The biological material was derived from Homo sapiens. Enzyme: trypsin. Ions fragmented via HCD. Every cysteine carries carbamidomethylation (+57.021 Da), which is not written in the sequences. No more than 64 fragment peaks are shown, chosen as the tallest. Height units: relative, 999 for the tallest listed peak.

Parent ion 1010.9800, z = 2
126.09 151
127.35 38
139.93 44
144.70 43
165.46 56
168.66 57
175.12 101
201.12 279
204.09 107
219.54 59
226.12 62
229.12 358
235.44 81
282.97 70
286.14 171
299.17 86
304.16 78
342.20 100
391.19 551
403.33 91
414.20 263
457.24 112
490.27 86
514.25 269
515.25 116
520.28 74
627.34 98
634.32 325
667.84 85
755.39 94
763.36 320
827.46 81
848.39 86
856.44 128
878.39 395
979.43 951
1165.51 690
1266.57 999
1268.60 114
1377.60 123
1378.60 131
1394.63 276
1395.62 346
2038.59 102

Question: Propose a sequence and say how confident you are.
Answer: DLIDK(ac)QTWTDEGSVSER
Assignment confidence: very strong
Lower-ranked matches: none close

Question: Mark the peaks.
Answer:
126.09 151 [imm. K(ac)-NH3]
127.35 38 [n/a]
139.93 44 [n/a]
144.70 43 [n/a]
165.46 56 [n/a]
168.66 57 [n/a]
175.12 101 [y1]
201.12 279 [a2]
204.09 107 [n/a]
219.54 59 [n/a]
226.12 62 [n/a]
229.12 358 [b2]
235.44 81 [n/a]
282.97 70 [n/a]
286.14 171 [int. DK(ac)]
299.17 86 [int. K(ac)Q]
304.16 78 [y2]
342.20 100 [b3]
391.19 551 [y3]
403.33 91 [n/a]
414.20 263 [int. DK(ac)Q]
457.24 112 [b4]
490.27 86 [n/a]
514.25 269 [n/a]
515.25 116 [int. DK(ac)QT]
520.28 74 [n/a]
627.34 98 [b5]
634.32 325 [y6]
667.84 85 [n/a]
755.39 94 [b6]
763.36 320 [y7]
827.46 81 [n/a]
848.39 86 [n/a]
856.44 128 [b7]
878.39 395 [y8]
979.43 951 [y9]
1165.51 690 [y10]
1266.57 999 [y11]
1268.60 114 [n/a]
1377.60 123 [y12-NH3]
1378.60 131 [y12-NH3 M+1]
1394.63 276 [y12]
1395.62 346 [y12 M+1]
2038.59 102 [n/a]

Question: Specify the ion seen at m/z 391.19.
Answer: It is y3 at m/z 391.19: the last 3 residues (SER), charge 1+.